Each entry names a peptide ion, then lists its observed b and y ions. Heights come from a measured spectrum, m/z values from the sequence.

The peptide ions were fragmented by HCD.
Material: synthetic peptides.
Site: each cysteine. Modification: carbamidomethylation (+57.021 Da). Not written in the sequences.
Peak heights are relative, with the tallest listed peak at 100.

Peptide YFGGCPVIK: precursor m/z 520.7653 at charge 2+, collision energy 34
{730.39, 100} (y7)
{456.32, 29} (y4)
{877.46, 28} (y8)
{147.11, 27} (y1)
{260.20, 12} (y2)
{673.37, 9} (y6)
{311.14, 8} (b2)

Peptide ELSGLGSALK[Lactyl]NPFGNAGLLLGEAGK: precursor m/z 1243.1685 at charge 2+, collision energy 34
{1343.73, 100} (y14)
{461.24, 76} (y5)
{574.32, 51} (y6)
{687.40, 45} (y7)
{275.17, 40} (y3)
{1099.61, 39} (y12)
{857.51, 39} (y9)
{1457.77, 33} (y15)
{204.13, 28} (y2)
{928.55, 27} (y10)
{387.19, 15} (b4)
{715.36, 14} (b8)
{1042.59, 13} (y11)
{1657.89, 12} (y16)
{404.21, 12} (y4)
{1246.68, 11} (y13)
{147.11, 10} (y1)
{800.49, 9} (y8)
{500.27, 9} (b5)
{243.13, 9} (b2)
{828.45, 8} (b9)
{557.29, 8} (b6)
{330.17, 6} (b3)
{1028.56, 5} (b10)
{1770.97, 5} (y17)
{644.33, 5} (b7)
{1142.61, 4} (b11)
{1141.60, 4} (b23^2)
{829.45, 4} (y16^2)
{550.31, 4} (y12^2)
{1041.57, 2} (b21^2)
{993.54, 2} (y20^2)
{1986.07, 2} (y20)
{1842.01, 2} (y18)
{1239.66, 2} (b12)
{672.37, 1} (y14^2)

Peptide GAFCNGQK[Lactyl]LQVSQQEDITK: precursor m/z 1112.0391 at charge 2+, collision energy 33
{948.46, 100} (y8)
{1047.53, 69} (y9)
{1288.67, 49} (y11)
{1175.59, 40} (y10)
{248.16, 33} (y2)
{1038.99, 27} (b18^2)
{276.13, 26} (b3)
{147.11, 22} (y1)
{733.37, 18} (y6)
{1488.79, 17} (y12)
{476.27, 17} (y4)
{605.31, 17} (y5)

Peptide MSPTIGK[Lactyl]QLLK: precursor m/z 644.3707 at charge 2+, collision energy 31
{535.33, 100} (y9^2)
{758.48, 78} (y6)
{871.56, 50} (y7)
{147.11, 34} (y1)
{1069.66, 33} (y9)
{972.61, 29} (y8)
{219.08, 20} (b2)
{260.20, 16} (y2)
{701.46, 11} (y5)
{587.29, 10} (b6)
{1156.69, 9} (y10)
{578.85, 8} (y10^2)
{501.34, 7} (y4)
{373.28, 7} (y3)
{530.26, 7} (b5)
{787.40, 6} (b7)
{436.28, 5} (y7^2)
{486.81, 4} (y8^2)
{417.18, 4} (b4)
{351.23, 2} (y5^2)
{316.13, 1} (b3)
{1028.54, 1} (b9)

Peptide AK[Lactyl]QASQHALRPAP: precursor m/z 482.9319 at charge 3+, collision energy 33
{624.38, 100} (y6)
{761.44, 61} (y7)
{272.16, 46} (b2)
{553.35, 44} (y5)
{381.22, 43} (y7^2)
{524.29, 35} (y10^2)
{976.53, 29} (y9)
{440.26, 23} (y4)
{284.16, 20} (y3)
{488.77, 18} (y9^2)
{116.07, 17} (y1)
{588.32, 16} (y11^2)
{688.38, 15} (y12^2)
{1047.57, 12} (y10)
{400.22, 11} (b3)
{889.50, 11} (y8)
{666.36, 9} (b12^2)
{471.26, 4} (b4)
{187.11, 4} (y2)
{558.29, 3} (b5)
{445.25, 3} (y8^2)
{630.84, 3} (b11^2)
{504.27, 2} (b9^2)
{412.21, 1} (b7^2)

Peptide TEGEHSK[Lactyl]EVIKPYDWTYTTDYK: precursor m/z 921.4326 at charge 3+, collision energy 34
{1069.48, 100} (b9)
{970.41, 78} (b8)
{1452.63, 68} (y11)
{310.18, 68} (y2)
{1182.56, 67} (b10)
{1192.52, 33} (y9)
{1077.49, 32} (y8)
{147.11, 31} (y1)
{554.22, 26} (b5)
{891.41, 24} (y7)
{627.30, 24} (y5)
{841.37, 22} (b7)
{1355.58, 22} (y10)
{790.36, 21} (y6)
{641.25, 19} (b6)
{231.10, 17} (b2)
{425.20, 14} (y3)
{485.71, 13} (b8^2)
{790.87, 11} (y12^2)
{1310.66, 11} (b11)
{1227.06, 10} (b20^2)
{726.82, 10} (y11^2)
{1580.73, 9} (y12)
{526.25, 6} (y4)
{288.12, 6} (b3)
{535.24, 5} (b9^2)
{704.36, 5} (b12^2)
{843.40, 4} (b14^2)
{1266.60, 4} (y20^2)
{1061.52, 4} (y16^2)

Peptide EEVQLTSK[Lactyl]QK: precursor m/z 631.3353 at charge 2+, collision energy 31
{776.45, 100} (y6)
{663.37, 97} (y5)
{147.11, 94} (y1)
{259.09, 86} (b2)
{562.32, 68} (y4)
{1003.58, 58} (y8)
{475.29, 48} (y3)
{358.16, 47} (b3)
{904.51, 40} (y7)
{486.22, 22} (b4)
{275.17, 22} (y2)
{502.29, 13} (y8^2)
{599.30, 13} (b5)
{700.35, 5} (b6)
{558.28, 3} (b9^2)
{332.19, 2} (y5^2)

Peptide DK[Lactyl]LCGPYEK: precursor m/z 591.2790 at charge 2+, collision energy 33
{316.15, 100} (b2)
{593.29, 67} (y5)
{536.27, 27} (y4)
{429.23, 26} (b3)
{276.16, 14} (y2)
{147.11, 13} (y1)
{439.22, 5} (y3)
{906.40, 2} (b7)
{646.29, 2} (b5)
{1066.52, 1} (y8)

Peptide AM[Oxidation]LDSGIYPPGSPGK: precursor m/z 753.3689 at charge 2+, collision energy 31
{639.35, 100} (y7)
{219.08, 40} (b2)
{802.41, 28} (y8)
{301.19, 27} (y3)
{147.11, 17} (y1)
{704.33, 12} (b7)
{445.24, 11} (y5)
{542.29, 10} (y6)
{1059.55, 10} (y11)
{204.13, 9} (y2)
{332.16, 9} (b3)
{1287.66, 9} (y13)
{534.22, 9} (b5)
{1174.57, 8} (y12)
{972.51, 7} (y10)
{644.33, 4} (y13^2)
{388.22, 3} (y4)
{486.76, 3} (y10^2)
{591.24, 2} (b6)
{1118.52, 1} (b11)
{1302.60, 1} (b13)

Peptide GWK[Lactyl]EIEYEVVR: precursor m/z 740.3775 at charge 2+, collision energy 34
{1036.53, 100} (y8)
{907.49, 65} (y7)
{794.40, 49} (y6)
{175.12, 46} (y1)
{1236.65, 43} (y9)
{665.36, 35} (y5)
{444.22, 30} (b3)
{244.11, 25} (b2)
{373.26, 11} (y3)
{502.30, 10} (y4)
{274.19, 8} (y2)
{573.27, 7} (b4)
{618.83, 1} (y9^2)

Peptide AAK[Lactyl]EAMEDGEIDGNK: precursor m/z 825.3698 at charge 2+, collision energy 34
{343.20, 100} (b3)
{1178.50, 64} (y11)
{318.18, 55} (y3)
{433.20, 51} (y4)
{732.35, 47} (y7)
{1107.46, 45} (y10)
{976.42, 42} (y9)
{1307.54, 33} (y12)
{847.38, 28} (y8)
{546.29, 27} (y5)
{147.11, 24} (y1)
{472.24, 20} (b4)
{543.28, 15} (b5)
{261.16, 10} (y2)
{143.08, 7} (b2)

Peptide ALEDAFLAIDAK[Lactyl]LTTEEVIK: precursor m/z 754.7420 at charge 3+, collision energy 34
{819.45, 100} (y7)
{932.53, 78} (y8)
{185.13, 48} (b2)
{718.40, 42} (y6)
{147.11, 38} (y1)
{260.20, 28} (y2)
{1318.71, 26} (y11)
{647.30, 26} (b6)
{1132.65, 25} (y9)
{831.42, 22} (b8)
{617.35, 20} (y5)
{760.39, 19} (b7)
{488.31, 17} (y4)
{500.24, 17} (b5)
{1203.68, 16} (y10)
{359.27, 13} (y3)
{429.20, 13} (b4)
{314.17, 8} (b3)
{944.51, 7} (b9)

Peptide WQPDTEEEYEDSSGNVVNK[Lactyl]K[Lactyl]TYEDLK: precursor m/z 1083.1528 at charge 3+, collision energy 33
{1381.72, 100} (y10)
{1282.65, 98} (y9)
{768.38, 95} (y6)
{315.15, 77} (b2)
{968.49, 72} (y7)
{260.20, 53} (y2)
{667.33, 50} (y5)
{375.22, 43} (y3)
{504.27, 40} (y4)
{1168.61, 39} (y8)
{147.11, 34} (y1)
{1015.40, 21} (b8)
{1178.46, 14} (b9)
{1480.79, 11} (y11)
{641.83, 10} (y9^2)
{1651.85, 10} (y13)
{886.36, 9} (b7)
{1767.66, 8} (b15)